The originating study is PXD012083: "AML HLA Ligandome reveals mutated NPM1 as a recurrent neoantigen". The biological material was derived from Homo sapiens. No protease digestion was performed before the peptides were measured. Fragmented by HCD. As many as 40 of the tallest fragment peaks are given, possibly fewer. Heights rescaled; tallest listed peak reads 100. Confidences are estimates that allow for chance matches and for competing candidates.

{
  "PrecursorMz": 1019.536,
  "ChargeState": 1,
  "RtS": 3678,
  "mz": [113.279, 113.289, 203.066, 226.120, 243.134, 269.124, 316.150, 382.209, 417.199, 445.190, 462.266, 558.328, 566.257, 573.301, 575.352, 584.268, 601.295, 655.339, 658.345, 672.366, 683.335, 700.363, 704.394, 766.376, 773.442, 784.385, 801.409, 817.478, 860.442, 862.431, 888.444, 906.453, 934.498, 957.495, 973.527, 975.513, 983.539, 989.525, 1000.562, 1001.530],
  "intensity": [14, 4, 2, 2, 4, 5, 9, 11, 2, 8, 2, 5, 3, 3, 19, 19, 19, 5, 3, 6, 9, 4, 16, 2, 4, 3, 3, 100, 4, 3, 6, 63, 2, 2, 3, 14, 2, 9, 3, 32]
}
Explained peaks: y5 575.35; y6 704.39; y7 817.48; b2 203.07; b3 316.15; b4 445.19; b5 601.30; b6 700.36; b7 801.41; b8 888.44; y5-17 558.33; b5-17 584.27; b6-17 683.34; b7-17 784.39; a4 417.20; a5 573.30; a6 672.37; a8 860.44; precursor-18 1001.53; int. LE 243.13
First choice: SDLERVTSL (99%)
Monoisotopic mass: 1018.5295 Da
Explained intensity: 63%
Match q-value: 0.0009
Protein: Homeobox-containing protein 1 (HMBOX1, Q6NT76)
Position in protein: 316-324
Protein's organism: Homo sapiens
Order not fixed by the main ion series: S1-D2